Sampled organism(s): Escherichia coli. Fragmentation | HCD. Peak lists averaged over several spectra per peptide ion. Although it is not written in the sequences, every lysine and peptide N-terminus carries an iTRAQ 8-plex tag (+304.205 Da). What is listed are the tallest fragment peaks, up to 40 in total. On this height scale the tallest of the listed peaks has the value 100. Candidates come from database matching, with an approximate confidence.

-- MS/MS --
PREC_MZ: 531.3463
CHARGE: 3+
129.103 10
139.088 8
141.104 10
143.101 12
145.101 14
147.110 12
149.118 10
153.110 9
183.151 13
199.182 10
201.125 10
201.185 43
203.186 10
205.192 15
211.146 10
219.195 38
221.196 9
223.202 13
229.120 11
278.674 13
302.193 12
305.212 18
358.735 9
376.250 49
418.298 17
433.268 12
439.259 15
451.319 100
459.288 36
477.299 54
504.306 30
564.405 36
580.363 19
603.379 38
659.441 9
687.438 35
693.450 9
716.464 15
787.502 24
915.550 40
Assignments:
183.15 → int PL-CO
201.13 → int LD-CO
211.15 → int PL
229.12 → int LD
305.21 → whole tag
376.25 → b1
439.26 → int PLLD
451.32 → y1
459.29 → b2-H2O
477.30 → b2
564.41 → y2
659.44 → a4
687.44 → b4
915.55 → b6
Interpretation: ATPLLDLIK
Confidence: high
Alternative assignments: none close
Chemical formula: C60[13C]14H130N16[15N]2O19; Theoretical neutral mass: 1591.0170 Da; Intensity explained: 51%; Backbone bonds with an ion: 6 of 8; Protein: Phytase AppA (appA, P07102); Location: 290-298; Organism: Escherichia coli